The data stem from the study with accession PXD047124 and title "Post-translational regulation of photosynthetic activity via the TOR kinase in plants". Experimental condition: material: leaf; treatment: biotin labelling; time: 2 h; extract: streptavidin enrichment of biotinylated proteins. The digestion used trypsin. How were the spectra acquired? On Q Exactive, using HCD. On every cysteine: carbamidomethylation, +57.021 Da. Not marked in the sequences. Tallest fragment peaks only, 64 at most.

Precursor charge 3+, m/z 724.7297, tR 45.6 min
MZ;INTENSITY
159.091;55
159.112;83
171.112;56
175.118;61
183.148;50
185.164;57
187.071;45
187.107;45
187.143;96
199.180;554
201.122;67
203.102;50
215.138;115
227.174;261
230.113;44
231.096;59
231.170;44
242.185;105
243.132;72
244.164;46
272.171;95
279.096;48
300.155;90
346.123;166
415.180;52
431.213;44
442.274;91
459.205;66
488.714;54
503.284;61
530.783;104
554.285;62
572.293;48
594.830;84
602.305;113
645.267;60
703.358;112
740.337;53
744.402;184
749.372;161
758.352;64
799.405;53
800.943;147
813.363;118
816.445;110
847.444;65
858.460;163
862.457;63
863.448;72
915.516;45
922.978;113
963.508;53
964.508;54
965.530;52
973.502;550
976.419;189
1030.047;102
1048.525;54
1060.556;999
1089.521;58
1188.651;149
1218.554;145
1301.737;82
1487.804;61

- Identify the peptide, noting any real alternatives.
  LLTEDIGELKPTIFCAVPR
How sure: 99%
Lower-ranked matches: n/a

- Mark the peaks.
  175.12 -> y1+, 272.17 -> y2+, 442.27 -> y4+, 602.31 -> y5+, 749.37 -> y6+, 862.46 -> y7+, 963.51 -> y8+, 1060.56 -> y9+, 530.78 -> y9++, 1188.65 -> y10+, 594.83 -> y10++, 1301.74 -> y11+, 1487.80 -> y13+, 744.40 -> y13++, 800.94 -> y14++, 858.46 -> y15++, 922.98 -> y16++, 973.50 -> y17++, 1030.05 -> y18++, 227.17 -> b2+, 572.29 -> b5+, 554.29 -> b5-H2O+, 199.18 -> a2+, 171.11 -> IG internal, 187.07 -> GE internal, 187.14 -> LT-CO internal, 203.10 -> TE-CO internal, 215.14 -> LT internal, 231.10 -> TE internal, 242.19 -> LK internal, 243.13 -> EL internal, 300.16 -> IGE internal, 346.12 -> TED internal, 415.18 -> EDIG internal, 459.21 -> LTED internal, 964.51 -> y8+ M+1

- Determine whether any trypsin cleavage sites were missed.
  None.

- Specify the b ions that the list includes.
  b2 and b5.

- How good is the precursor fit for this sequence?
  The theoretical m/z is 724.7293, which gives an error of +0.6 ppm.

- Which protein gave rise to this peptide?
  Long-chain-fatty-acid--CoA ligase (LOC104229500, A0A1U7WKG5, Nicotiana sylvestris), residues 305 to 323; it is shared, with other genes numbering 2.